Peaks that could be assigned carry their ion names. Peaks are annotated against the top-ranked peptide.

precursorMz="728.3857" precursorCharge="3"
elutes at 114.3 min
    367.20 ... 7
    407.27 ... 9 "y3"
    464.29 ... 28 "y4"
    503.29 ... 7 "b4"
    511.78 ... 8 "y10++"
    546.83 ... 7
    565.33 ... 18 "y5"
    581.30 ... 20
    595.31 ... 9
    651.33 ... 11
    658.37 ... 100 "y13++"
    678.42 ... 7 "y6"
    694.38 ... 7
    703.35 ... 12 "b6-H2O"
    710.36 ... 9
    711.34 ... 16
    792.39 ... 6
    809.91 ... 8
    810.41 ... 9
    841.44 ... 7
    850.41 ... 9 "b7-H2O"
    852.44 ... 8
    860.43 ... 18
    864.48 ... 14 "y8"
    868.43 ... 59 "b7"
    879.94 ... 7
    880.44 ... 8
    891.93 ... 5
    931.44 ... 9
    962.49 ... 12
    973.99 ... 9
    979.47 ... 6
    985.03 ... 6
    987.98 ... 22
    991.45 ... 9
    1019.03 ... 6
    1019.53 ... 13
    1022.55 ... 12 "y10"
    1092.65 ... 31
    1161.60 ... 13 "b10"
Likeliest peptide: IFLESMFPPVSAEGLTGFLK (0.90)
PTMs: none | Formula: C104H159N21O28S | Monoisotopic mass: 2182.1384 Da | Share of listed intensity explained: 51% | Bonds covered: 8 of 19 | Precursor neutral mass: 2182.135 Da

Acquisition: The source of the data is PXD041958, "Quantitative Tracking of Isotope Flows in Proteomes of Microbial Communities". Sample conditions: organism: acid mine drainage microbial community; material: biofilm; time: time point 0; setting: laboratory bioreactor, 40 °C, aerobic. Proteins were proteolysed with trypsin. Precursors were fragmented using CID; instrument: LTQ Orbitrap Velos.